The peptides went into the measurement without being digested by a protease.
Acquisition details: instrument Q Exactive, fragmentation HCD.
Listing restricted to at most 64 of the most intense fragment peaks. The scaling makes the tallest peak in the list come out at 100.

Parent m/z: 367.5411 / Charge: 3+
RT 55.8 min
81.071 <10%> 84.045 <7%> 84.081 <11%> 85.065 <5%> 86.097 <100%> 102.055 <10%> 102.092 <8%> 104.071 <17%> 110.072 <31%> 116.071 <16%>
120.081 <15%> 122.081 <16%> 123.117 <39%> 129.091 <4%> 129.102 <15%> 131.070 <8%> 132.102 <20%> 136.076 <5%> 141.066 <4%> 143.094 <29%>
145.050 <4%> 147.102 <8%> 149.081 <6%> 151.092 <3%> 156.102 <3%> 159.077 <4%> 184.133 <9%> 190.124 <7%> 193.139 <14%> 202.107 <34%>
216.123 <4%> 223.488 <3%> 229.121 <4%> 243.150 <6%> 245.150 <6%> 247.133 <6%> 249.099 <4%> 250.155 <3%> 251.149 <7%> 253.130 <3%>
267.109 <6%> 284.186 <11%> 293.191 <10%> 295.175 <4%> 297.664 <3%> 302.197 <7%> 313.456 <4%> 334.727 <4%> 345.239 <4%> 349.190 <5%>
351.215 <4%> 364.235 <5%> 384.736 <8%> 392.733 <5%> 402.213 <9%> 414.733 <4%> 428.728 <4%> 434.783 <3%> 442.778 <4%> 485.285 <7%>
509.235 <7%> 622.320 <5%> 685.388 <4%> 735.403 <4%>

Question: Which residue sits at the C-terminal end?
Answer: P = proline.

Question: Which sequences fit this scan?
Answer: LEHEILLHP
Probability correct: 98%
Other possibilities: nothing close

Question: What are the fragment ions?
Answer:
* 116.071 = y1 +P
* 253.130 = y2 +H
* 509.235 = b4
* 622.320 = b5 +I
* 735.403 = b6 +L
* 364.235 = LLH internal
* 84.045 = E-H2O immonium
* 86.097 = L/I immonium
* 102.055 = E immonium
* 110.072 = H immonium

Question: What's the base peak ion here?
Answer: Ion L/I immonium is the peak at m/z 86.097: the immonium ion of leucine or isoleucine.

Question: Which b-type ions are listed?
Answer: b4, b5 and b6.